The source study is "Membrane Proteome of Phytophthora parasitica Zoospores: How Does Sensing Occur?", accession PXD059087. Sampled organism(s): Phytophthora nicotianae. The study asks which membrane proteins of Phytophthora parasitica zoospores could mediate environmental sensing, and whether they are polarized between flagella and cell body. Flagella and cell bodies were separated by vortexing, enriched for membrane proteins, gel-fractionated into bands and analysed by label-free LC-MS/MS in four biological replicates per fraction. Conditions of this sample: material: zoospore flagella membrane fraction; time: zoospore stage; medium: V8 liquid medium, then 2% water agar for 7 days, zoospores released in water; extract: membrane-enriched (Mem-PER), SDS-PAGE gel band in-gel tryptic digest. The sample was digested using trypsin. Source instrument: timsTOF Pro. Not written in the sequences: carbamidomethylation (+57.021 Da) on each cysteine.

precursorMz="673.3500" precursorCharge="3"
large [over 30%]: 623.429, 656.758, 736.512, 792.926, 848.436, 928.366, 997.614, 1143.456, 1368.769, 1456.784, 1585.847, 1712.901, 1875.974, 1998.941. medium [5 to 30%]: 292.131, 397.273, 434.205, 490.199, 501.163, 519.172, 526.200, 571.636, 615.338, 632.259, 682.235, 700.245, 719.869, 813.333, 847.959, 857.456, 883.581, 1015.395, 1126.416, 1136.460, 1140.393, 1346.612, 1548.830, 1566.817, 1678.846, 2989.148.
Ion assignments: y5 = 623.43; y6 = 736.51; y7 = 883.58; y12 = 1368.77; y14++ = 792.93; y15 = 1712.90; y15+++ = 571.64; y16 = 1875.97; b4 = 434.21; y15-NH3++ = 848.44; int YQ = 292.13
ID: AAYQESGENANFILLLHK
Probability correct: 0.90
Elemental formula: C91H140N24O28
Precursor mass error: +0.6 ppm
Bond coverage: 7 of 17
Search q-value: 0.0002
Source protein: Ubiquitin-like domain-containing protein (AM587_10008072, W2JEM1)
Taxon: Phytophthora nicotianae
Measured neutral mass: 2017.028 Da
Order not fixed by the main ion series: E5-S6, G7-N11, L14-K18